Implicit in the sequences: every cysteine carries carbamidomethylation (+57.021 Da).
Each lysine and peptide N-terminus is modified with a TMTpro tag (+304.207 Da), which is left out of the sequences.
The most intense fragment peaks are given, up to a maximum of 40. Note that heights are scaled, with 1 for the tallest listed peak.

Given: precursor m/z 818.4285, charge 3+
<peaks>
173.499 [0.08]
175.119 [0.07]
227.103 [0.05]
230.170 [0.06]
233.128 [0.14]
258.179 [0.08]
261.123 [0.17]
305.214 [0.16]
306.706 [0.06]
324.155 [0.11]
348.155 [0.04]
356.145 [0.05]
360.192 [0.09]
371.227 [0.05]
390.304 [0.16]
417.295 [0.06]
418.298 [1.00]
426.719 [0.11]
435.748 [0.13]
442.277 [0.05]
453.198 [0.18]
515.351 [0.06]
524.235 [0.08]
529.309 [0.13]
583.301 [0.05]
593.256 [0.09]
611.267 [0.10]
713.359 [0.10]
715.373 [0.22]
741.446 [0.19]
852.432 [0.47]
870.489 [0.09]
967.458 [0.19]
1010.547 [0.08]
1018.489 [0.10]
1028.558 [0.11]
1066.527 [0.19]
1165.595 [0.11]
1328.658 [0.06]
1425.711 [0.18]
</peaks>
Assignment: LPPEEASPYVVDHGESGPLR [99%]
Mods: only the fixed ones
Error: +3.2 ppm
Share of listed intensity explained: 89%
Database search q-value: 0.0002
From protein: SEC24 homolog C, COPII coat complex component (Sec24c, A0A0G2K626)
Order not fixed by the main ion series: P3-E4, A6-S7, G14-E15, G17-L19
Ions assigned:
mz,ion
175.119,y1
442.277,y4
529.309,y5
715.373,y7
852.432,y8
426.719,y8^2
967.458,y9
1066.527,y10
1165.595,y11
583.301,y11^2
1328.658,y12
1425.711,y13
713.359,y13^2
1018.489,y19^2
418.298,b1
515.351,b2
741.446,b4
870.489,b5
1028.558,b7
1010.547,b7-H2O
390.304,a1
227.103,int PE
233.128,int PY-CO
261.123,int PY
324.155,int PPE
348.155,int SPY
356.145,int PEE
360.192,int PYV
453.198,int PPEE
524.235,int PPEEA
611.267,int PPEEAS
305.214,whole tag

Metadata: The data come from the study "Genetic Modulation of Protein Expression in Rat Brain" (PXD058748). Organism of origin: Rattus norvegicus. Experimental condition: material: whole brain. The digestion used trypsin. The instrument was Orbitrap Fusion, and the fragmentation method was HCD.